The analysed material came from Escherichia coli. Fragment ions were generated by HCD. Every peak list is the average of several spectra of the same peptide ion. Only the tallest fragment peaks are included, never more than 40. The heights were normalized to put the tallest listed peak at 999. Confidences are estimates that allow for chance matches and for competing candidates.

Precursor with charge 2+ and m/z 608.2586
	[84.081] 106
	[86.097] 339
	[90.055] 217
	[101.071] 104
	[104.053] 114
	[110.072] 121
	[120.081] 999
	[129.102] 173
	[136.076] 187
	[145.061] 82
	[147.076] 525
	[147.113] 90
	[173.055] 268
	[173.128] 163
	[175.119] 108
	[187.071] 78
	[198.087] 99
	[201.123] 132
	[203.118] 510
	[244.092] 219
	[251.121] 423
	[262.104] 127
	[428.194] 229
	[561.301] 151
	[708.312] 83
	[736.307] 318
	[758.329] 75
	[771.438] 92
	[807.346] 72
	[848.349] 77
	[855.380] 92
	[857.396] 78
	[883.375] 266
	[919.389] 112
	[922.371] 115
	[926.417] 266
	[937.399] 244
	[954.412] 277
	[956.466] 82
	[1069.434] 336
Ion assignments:
y1 90.055
y2 147.076
y3 262.104
y9 937.399
b6 736.307
b7 883.375
b8 954.412
b9 1069.434
y3-H2O 244.092
y9-H2O 919.389
a2 251.121
a6 708.312
a7 855.380
a8 926.417
int. DG-CO 145.061
int. DG 173.055
int. AD 187.071
imm(M) 104.053
imm(F) 120.081
Match: FMGRDEFADGA (prob. 99%)
Mods: none
Calculated monoisotopic mass: 1214.5026 Da